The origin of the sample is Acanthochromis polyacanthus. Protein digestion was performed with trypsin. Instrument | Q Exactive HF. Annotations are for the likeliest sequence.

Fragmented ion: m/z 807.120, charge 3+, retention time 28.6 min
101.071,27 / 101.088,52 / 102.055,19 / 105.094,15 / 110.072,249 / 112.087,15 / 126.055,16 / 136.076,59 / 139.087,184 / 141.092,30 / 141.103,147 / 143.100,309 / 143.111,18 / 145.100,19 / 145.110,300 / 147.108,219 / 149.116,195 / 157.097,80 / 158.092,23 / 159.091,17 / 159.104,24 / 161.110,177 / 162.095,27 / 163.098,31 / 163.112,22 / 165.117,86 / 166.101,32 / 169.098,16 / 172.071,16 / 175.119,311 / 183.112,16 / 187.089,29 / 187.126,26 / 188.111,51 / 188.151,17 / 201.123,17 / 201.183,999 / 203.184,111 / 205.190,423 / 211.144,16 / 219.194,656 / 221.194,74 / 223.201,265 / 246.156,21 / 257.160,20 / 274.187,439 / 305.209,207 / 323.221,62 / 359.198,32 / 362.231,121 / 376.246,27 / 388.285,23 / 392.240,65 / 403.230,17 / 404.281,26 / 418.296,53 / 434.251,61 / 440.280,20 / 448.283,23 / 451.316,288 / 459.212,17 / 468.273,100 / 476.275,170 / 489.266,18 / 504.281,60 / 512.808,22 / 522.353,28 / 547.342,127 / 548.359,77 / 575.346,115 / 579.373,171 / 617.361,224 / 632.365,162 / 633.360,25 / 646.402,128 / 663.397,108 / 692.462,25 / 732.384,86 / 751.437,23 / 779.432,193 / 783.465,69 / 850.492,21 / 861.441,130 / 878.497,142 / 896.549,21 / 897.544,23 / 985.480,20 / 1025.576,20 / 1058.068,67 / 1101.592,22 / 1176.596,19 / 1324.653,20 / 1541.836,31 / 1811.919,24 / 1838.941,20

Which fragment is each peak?
y2 at 274.19, y1 at 175.12, y5 at 617.36, b5 at 779.43, b2 at 476.28, b4 at 632.37, b6 at 878.50, y7 at 861.44, a3 at 547.34, b1 at 362.23, b3 at 575.35, internal TK[iTRAQ8plex]E at 663.40, y6 at 732.38, y4 at 504.28, y10 at 1541.84, a2 at 448.28, y1-NH3 at 158.09, a5 at 751.44, y2-NH3 at 257.16, b7 at 1025.58, immonium E at 102.06, y3 at 403.23, immonium R-NH3 at 112.09

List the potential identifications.
[iTRAQ8plex]-GNVGFVFTK[iTRAQ8plex]EDLTEVR (confidence 0.99)

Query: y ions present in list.
y1, y2, y3, y4, y5, y6, y7 and y10.